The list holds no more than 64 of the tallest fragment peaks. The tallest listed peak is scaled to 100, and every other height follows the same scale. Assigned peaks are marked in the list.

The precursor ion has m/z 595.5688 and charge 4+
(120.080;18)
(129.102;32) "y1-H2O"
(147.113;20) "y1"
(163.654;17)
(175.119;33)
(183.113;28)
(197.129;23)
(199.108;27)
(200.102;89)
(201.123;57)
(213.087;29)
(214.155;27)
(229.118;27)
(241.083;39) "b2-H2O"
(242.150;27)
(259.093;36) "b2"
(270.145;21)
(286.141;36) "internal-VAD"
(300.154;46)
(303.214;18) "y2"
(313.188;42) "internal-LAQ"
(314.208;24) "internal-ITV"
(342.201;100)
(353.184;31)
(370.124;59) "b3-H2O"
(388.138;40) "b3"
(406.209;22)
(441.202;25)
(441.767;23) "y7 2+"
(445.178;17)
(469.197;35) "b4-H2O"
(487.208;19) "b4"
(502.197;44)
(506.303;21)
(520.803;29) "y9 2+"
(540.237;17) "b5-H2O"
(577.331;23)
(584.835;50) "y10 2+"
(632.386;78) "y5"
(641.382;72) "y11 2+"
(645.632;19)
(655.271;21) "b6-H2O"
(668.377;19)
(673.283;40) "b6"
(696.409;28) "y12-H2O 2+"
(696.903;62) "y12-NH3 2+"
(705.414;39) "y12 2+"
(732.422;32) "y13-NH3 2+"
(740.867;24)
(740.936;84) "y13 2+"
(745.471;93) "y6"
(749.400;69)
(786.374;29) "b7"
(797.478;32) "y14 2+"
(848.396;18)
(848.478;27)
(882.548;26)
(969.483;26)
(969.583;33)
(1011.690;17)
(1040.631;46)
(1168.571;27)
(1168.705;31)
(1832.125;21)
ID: EEEVADLLAQIQASHITVERK (0.90)
Modifications: none
Elemental formula: C102H171N29O36
Calculated monoisotopic mass: 2378.2442 Da
Explained intensity: 49%
Bond coverage: 15 of 20
Protein match: Neurofilament medium polypeptide (NEFM, P07197)
Position in protein: 239-259
Organism: Homo sapiens
Observed mass: 2378.246 Da
Order not shown by the fragments: A5-D6, A13-S14, T17-E19

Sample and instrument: This one is from Homo sapiens. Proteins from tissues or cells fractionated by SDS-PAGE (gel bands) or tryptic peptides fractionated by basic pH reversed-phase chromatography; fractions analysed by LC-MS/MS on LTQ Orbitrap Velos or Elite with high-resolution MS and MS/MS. The method of fragmentation was HCD.